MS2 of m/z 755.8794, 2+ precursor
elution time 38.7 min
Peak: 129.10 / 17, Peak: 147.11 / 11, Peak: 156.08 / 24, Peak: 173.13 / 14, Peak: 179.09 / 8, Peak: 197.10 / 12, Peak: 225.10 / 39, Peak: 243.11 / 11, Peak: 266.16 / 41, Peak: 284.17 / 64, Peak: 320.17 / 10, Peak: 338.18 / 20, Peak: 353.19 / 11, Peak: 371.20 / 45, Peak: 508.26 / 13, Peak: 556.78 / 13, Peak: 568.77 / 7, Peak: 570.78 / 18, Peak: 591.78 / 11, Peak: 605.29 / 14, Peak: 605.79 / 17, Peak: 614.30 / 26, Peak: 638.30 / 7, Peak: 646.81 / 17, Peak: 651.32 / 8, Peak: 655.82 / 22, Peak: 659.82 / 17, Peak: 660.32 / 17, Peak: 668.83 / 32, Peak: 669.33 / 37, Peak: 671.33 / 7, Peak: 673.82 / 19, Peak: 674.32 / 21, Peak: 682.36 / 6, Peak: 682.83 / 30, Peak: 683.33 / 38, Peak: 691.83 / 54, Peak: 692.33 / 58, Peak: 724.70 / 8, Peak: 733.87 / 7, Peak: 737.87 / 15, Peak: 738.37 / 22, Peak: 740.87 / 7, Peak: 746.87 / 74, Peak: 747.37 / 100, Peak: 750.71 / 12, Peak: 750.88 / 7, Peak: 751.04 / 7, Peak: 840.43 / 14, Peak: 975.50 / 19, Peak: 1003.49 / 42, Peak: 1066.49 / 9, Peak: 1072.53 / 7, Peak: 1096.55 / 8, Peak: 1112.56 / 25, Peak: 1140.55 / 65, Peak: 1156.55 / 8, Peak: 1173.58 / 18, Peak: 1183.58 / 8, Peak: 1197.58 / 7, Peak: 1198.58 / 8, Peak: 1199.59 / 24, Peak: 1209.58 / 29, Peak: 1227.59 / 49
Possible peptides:
#1 SLHTSRSAYHSHK [confident, 99%]
PTMs: none; Molecular formula: C64H99N23O20; Monoisotopic mass: 1509.7437 Da; Backbone bonds with an ion: 9 of 12; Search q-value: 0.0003; Residues whose order the peaks leave open: S1-L2, S5-R6, S7-A8
Assigned peaks: y1-18 (129.10); y1 (147.11); a2 (173.13); internal-HS-28 (197.10); internal-HS (225.10); y2-18 (266.16); y2 (284.17); b3-18 (320.17); b3 (338.18); y3-18 (353.19); y3 (371.20); y4 (508.26); b10^2 (570.78); b11-18^2 (605.29); b11-18^2 isotope (605.79); b11^2 (614.30); y11-18^2 (646.81); y11^2 (655.82); y5 (671.33); b12-18^2 (673.82); b12-18^2 isotope (674.32); b6 (682.36); b12^2 (682.83); b12^2 isotope (683.33); precursor-18^2 (746.87); precursor-18^2 isotope (747.37); b8 (840.43); a9 (975.50); b9 (1003.49); y9 (1072.53); a10 (1112.56); b10 (1140.55); y10-17 (1156.55); y10 (1173.58); a11 (1199.59); b11-18 (1209.58); b11 (1227.59)

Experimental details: Protein digestion was performed with trypsin. MS/MS on Orbitrap Exploris 480, fragmentation by HCD.